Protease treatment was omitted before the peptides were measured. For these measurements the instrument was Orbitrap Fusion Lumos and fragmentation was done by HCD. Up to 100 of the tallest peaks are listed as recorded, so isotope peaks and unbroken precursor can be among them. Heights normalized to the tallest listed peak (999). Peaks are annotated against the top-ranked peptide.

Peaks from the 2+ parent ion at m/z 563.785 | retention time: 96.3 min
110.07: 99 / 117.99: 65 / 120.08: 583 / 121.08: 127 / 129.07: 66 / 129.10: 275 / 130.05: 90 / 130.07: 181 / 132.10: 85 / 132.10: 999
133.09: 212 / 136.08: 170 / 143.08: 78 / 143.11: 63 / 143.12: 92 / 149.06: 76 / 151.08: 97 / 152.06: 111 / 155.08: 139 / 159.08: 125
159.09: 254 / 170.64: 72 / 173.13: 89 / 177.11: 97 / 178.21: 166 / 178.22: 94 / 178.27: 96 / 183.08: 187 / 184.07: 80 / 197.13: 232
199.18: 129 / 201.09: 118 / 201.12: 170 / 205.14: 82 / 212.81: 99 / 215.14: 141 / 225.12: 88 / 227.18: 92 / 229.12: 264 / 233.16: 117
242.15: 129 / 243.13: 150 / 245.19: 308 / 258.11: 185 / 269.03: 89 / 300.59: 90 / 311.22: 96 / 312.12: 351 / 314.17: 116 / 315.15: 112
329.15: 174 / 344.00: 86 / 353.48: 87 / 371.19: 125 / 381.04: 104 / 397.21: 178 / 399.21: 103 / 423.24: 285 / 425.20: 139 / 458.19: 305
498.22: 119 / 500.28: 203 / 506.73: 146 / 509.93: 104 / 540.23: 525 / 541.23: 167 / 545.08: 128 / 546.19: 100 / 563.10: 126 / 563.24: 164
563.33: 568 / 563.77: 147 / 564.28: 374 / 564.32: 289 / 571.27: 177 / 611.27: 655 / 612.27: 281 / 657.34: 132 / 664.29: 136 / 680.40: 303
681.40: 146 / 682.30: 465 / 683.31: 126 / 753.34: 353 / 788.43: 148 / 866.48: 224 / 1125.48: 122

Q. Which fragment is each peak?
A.
ion	m/z
y1	132.10
y2	245.19
b2	183.08
b3	312.12
b4	425.20
b5	540.23
b6	611.27
b7	682.30
b8	753.34
y2-H2O	227.18
b7-H2O	664.29
a2	155.08
a4	397.21
internal DAA	258.11
internal AEI	314.17
internal DAAA	329.15
internal IDAA	371.19
b5 M+1	541.23
b6 M+1	612.27
b7 M+1	683.31

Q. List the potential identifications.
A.
#1 [-17.0265]-QAEIDAAAELI (very high, 99%)